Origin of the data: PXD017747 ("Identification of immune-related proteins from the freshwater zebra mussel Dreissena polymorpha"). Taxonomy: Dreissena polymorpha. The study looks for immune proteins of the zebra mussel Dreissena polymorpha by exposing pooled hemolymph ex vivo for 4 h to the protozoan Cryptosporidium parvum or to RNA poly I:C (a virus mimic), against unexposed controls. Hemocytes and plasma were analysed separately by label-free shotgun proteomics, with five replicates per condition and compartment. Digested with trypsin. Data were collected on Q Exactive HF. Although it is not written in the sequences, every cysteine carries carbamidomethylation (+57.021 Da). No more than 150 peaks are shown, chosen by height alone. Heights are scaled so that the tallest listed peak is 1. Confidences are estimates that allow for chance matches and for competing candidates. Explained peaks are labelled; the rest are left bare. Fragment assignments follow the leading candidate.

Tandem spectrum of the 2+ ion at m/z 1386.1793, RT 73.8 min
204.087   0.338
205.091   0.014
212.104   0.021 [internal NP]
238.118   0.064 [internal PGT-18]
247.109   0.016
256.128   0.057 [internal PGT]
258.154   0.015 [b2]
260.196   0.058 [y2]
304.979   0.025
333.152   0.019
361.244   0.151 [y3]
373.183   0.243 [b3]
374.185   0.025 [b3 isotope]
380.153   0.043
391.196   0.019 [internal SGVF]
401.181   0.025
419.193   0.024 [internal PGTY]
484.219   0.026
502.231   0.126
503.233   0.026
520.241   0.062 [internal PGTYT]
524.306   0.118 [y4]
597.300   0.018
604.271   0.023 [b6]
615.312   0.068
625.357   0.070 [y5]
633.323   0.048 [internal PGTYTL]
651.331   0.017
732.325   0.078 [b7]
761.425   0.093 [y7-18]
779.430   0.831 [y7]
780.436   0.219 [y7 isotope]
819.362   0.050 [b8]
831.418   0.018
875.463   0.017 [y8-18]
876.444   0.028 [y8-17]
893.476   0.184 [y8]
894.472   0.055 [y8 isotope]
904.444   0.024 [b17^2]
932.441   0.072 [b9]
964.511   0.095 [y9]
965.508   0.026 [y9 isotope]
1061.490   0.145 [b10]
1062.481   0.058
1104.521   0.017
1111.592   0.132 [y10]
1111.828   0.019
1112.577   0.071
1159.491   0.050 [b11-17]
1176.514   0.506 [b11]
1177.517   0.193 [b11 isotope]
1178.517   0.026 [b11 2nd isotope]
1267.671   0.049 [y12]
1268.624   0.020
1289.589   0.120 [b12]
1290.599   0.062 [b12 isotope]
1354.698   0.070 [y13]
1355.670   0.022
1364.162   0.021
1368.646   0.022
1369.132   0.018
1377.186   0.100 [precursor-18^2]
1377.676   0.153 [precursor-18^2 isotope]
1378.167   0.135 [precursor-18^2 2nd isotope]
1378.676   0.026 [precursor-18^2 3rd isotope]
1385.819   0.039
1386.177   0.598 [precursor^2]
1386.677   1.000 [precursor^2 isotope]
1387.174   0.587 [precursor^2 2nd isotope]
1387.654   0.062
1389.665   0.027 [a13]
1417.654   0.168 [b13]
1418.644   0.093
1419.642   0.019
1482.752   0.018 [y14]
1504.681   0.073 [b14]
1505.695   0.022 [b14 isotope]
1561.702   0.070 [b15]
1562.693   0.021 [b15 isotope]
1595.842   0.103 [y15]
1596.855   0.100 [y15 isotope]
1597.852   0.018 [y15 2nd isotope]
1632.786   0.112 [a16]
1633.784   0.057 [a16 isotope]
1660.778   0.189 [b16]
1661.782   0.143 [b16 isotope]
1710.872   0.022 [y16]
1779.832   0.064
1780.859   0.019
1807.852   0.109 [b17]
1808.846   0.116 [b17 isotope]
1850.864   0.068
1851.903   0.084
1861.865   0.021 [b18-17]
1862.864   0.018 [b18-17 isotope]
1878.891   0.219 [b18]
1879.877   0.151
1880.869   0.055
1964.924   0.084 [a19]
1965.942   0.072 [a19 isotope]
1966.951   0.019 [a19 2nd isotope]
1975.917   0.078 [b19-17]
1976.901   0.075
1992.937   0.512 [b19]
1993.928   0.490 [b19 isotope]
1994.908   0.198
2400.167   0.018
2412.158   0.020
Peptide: RTDSSGQSLEDLQSGVFANPGTYTLK (99%)
Formula: C118H187N33O44 | Intensity explained: 83% | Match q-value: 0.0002 | Neutral mass: 2770.344 Da | Stretches of unproven order: R1-T2, S4-G6, P20-G21, L25-K26